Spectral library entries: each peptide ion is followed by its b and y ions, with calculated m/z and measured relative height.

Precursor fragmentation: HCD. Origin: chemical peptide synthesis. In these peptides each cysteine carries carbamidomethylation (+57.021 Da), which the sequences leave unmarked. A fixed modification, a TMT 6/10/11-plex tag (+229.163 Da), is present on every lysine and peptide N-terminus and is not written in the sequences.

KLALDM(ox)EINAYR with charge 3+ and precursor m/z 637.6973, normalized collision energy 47
500.3338/1.000 [b5++]
175.1190/0.660 [y1+]
386.2783/0.500 [b3++]
294.2177/0.450 [b1++]
350.7597/0.360 [b2++]
442.8203/0.150 [b4++]
636.3464/0.150 [y5+]
587.4281/0.140 [b1+]
338.1823/0.100 [y2+]
523.2623/0.100 [y4+]
409.2194/0.090 [y3+]
765.3890/0.070 [y6+]
700.5121/0.050 [b2+]
771.5493/0.050 [b3+]
999.6603/0.040 [b5+]
383.1981/0.030 [y6++]
573.8515/0.020 [b6++]
638.3728/0.020 [b7++]

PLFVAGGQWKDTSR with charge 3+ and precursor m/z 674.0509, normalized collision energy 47
363.1987/1.000 [y3+]
440.3070/0.800 [b2+]
587.3754/0.780 [b3+]
175.1190/0.600 [y1+]
686.4438/0.280 [b4+]
262.1510/0.160 [y2+]
478.2256/0.130 [y4+]
757.4810/0.100 [b5+]
1334.7014/0.090 [y10+]
327.2230/0.060 [b1+]
814.5024/0.060 [b6+]
1263.6643/0.060 [y9+]
999.5825/0.050 [b8+]
1433.7699/0.050 [y11+]
871.5239/0.040 [b7+]
667.8544/0.030 [y10++]
717.3885/0.030 [y11++]
829.4769/0.030 [b11++]
835.4835/0.030 [y5+]
1580.8383/0.030 [y12+]
511.2850/0.020 [y6++]
632.3358/0.020 [y9++]
1021.5628/0.020 [y6+]

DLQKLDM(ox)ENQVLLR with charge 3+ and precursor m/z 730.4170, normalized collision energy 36
586.3580/1.000 [b6++]
175.1190/0.400 [y1+]
345.1971/0.230 [b1+]
472.3025/0.200 [b4++]
528.8445/0.160 [b5++]
845.4478/0.130 [b10++]
742.4570/0.120 [y6+]
871.4996/0.080 [y7+]
894.9819/0.070 [b11++]
288.2030/0.050 [y2+]
401.2871/0.050 [y3+]
628.4141/0.050 [y5+]
781.4185/0.050 [b9++]
500.3555/0.040 [y4+]
951.5240/0.040 [b12++]
1008.0660/0.040 [b13++]
659.8757/0.030 [b7++]
923.0269/0.030 [y13++]
1133.5619/0.020 [y9+]
1171.7087/0.020 [b6+]
1246.6460/0.020 [y10+]
802.4556/0.010 [y11++]
866.4849/0.010 [y12++]

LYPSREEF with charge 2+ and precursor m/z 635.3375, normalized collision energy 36
506.3176/1.000 [b2+]
343.2543/0.560 [b1+]
927.4207/0.550 [y7+]
764.3574/0.530 [y6+]
552.7980/0.310 [b7++]
423.7554/0.230 [b5++]
690.4024/0.220 [b4+]
166.0863/0.170 [y1+]
488.2767/0.130 [b6++]
580.2725/0.040 [y4+]
603.3704/0.040 [b3+]
667.3046/0.040 [y5+]
295.1288/0.010 [y2+]
382.6823/0.010 [y6++]
1104.5887/0.010 [b7+]